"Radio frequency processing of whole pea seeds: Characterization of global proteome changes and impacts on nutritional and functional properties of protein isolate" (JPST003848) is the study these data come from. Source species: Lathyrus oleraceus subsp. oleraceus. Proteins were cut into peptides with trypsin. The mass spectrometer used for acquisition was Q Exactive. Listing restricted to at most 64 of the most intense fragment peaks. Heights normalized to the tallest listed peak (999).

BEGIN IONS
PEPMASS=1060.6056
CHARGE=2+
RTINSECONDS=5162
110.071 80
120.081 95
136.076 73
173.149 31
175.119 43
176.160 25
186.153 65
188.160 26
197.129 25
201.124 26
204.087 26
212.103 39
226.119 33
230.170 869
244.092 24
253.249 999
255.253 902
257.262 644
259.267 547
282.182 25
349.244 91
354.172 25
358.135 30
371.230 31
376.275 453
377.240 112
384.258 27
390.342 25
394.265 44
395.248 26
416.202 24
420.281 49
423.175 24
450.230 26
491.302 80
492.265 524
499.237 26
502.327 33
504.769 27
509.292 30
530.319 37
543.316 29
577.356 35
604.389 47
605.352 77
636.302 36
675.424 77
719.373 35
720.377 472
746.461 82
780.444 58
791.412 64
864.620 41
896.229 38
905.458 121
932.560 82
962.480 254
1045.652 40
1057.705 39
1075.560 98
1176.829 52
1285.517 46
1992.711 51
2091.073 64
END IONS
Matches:
#1 [TMT6plex]-FDIDANGILSVAAIDK[TMT6plex] | 0.99
Modified residues: a TMT 6/10/11-plex tag on the N-terminus and a TMT 6/10/11-plex tag on K16
Mass error: +1.7 ppm
Backbone bonds with an ion: 14 of 15
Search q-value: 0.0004
Measured neutral mass: 2119.197 Da
Residues whose order the peaks leave open: S10-V11
Matched peaks: y1 376.28, y2 491.30, y3 604.39, y4 675.42, y5 746.46, y7 932.56, y8 1045.65, b1 377.24, b2 492.27, b3 605.35, b4 720.38, b5 791.41, b6 905.46, b7 962.48, b8 1075.56, a1 349.24, a3 577.36, int. DANG 358.14, int. GILS 371.23, immonium F 120.08, whole tag 230.17